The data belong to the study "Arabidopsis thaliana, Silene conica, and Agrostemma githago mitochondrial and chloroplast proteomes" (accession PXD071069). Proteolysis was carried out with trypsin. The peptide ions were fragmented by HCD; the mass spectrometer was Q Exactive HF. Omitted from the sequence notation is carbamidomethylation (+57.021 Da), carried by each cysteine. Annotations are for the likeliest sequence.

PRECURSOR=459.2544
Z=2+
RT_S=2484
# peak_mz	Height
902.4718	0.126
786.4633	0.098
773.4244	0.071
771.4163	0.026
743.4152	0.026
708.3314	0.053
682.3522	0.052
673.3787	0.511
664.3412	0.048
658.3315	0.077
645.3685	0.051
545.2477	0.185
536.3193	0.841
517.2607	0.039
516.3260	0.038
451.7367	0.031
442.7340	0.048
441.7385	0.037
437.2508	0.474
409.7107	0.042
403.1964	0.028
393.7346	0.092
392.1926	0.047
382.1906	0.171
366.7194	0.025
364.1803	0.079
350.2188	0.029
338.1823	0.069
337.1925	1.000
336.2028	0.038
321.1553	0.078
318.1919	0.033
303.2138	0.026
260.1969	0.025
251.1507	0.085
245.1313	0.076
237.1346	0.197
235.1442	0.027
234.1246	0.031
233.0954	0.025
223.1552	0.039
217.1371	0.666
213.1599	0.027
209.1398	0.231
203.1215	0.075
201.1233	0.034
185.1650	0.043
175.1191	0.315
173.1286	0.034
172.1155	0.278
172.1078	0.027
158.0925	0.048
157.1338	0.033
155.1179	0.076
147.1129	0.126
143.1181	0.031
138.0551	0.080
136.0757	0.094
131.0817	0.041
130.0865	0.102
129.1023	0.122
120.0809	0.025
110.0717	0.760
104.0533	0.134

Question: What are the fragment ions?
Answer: {"imm(M)": 104.05, "imm(H)": 110.07, "imm(Y)": 136.08, "y1-17": 158.09, "y1": 175.12, "HV-28 internal": 209.14, "a2": 217.14, "LH-28 internal": 223.16, "HV internal": 237.13, "b2": 245.13, "LH internal": 251.15, "y2-17": 321.16, "HVV internal": 336.20, "y5^2": 337.19, "y2": 338.18, "LHV internal": 350.22, "b3-18": 364.18, "b3": 382.19, "y6^2": 393.73, "y3": 437.25, "y4": 536.32, "y5": 673.38, "y6": 786.46}

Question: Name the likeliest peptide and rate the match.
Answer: MLHVVYR (99%)

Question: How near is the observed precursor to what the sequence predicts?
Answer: The expected m/z is 459.2549, making the error -1.1 ppm.

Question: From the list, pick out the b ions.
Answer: b2 and b3.

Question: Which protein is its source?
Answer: Probable lactoylglutathione lyase, chloroplastic (At1g67280, Q8W593, Arabidopsis thaliana), residues 89 to 95; it is shared, with other genes numbering 2.